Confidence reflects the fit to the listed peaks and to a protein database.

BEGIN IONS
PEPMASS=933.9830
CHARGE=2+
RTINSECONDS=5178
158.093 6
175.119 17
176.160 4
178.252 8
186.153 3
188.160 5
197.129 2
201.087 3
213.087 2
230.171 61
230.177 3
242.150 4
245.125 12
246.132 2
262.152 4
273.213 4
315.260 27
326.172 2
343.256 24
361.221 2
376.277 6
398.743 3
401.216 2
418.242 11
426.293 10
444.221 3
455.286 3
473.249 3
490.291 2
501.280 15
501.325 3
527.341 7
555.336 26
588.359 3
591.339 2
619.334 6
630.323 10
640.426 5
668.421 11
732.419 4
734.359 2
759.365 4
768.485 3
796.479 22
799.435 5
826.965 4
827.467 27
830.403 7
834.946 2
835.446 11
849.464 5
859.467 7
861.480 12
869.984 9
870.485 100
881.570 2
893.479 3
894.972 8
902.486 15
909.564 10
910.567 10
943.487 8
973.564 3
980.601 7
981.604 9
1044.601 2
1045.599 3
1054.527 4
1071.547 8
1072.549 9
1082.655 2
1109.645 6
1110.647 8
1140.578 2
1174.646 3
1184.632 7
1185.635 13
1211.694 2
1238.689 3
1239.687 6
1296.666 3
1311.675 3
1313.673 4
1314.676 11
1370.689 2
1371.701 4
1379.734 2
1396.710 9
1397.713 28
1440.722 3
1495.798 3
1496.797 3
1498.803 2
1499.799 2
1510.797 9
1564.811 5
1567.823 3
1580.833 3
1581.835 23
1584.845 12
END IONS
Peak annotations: 158.09 y1-NH3, 175.12 y1, 230.17 whole tag, 245.13 y2-NH3, 262.15 y2, 315.26 a1, 343.26 b1, 361.22 y3, 401.22 y4-NH3, 418.24 y4, 426.29 b2-CH4SO, 490.29 b2, 501.28 y5-CH4SO, 555.34 b3-CH4SO, 591.34 a3, 619.33 b3, 630.32 y6-CH4SO, 668.42 b4-CH4SO, 732.42 b4, 759.37 y7-CH4SO, 796.48 b5-CH4SO, 830.40 y8-CH4SO, 909.56 b6-CH4SO, 910.57 b6-CH4SO isotope, 943.49 y9-CH4SO, 973.56 b6, 980.60 b7-CH4SO, 1044.60 b7, 1045.60 b7 isotope, 1071.55 y10-CH4SO, 1072.55 y10-CH4SO isotope, 1109.65 b8-CH4SO, 1110.65 b8-CH4SO isotope, 1184.63 y11-CH4SO, 1238.69 b9-CH4SO, 1313.67 y12-CH4SO
Likeliest peptide: (+229.16)-LM(+15.99)EIQLAEEM(+15.99)GVSR, probability 0.90
Mods: a TMT 6/10/11-plex tag on the N-terminus, oxidation on M2 and oxidation on M10
Elemental formula: C75[13C]4H136N19[15N]O27S2
Precursor error: +4.5 ppm
Share of listed intensity explained: 44%
Bonds covered: 10 of 13
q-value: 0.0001
Protein: Transcriptional regulator, GntR family (Dhaf_0088, B8FY52)
Residues: 39-52
Observed mass: 1865.951 Da

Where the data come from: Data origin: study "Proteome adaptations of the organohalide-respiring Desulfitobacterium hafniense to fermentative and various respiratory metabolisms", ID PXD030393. The sample material stems from Desulfitobacterium hafniense DCB-2. enzyme=trypsin. Run on Orbitrap Fusion Lumos, fragmented with HCD.